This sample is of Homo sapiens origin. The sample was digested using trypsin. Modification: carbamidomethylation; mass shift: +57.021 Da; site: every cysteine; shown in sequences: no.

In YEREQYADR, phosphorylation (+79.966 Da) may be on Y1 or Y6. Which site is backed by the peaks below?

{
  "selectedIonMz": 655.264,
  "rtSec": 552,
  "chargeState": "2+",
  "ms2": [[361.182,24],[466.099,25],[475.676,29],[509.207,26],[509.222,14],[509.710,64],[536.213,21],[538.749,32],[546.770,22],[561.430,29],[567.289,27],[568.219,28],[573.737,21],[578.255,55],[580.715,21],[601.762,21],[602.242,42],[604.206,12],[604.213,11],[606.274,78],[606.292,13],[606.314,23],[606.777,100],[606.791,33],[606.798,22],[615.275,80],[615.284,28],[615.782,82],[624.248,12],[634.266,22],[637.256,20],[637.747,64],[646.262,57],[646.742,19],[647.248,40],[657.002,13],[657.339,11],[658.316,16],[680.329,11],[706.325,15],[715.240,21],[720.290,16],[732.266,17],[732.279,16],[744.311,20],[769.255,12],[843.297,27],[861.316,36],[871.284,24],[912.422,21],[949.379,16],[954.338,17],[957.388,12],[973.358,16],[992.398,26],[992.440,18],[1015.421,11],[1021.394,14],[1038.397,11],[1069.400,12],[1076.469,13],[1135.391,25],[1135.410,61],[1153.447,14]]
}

The modification lies on Y6, hence YEREQY[+79.9663]ADR. With the modification on Y6 there is a fit to y7^2 at 509.207, b4 at 578.255 and y6 at 861.316; with it on Y1 there is not.

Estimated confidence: 0.99
Ion assignments:
361.182 → y3
509.207 → y7^2
568.219 → b8^2
573.737 → y8^2
578.255 → b4
604.213 → y4
606.274 → prec-H3PO4^2
606.777 → prec-H3PO4^2 isotope
646.262 → prec-H2O^2
646.742 → prec-NH3^2
706.325 → b5
715.240 → y5-NH3
732.266 → y5
843.297 → y6-H2O
861.316 → y6
1135.410 → b8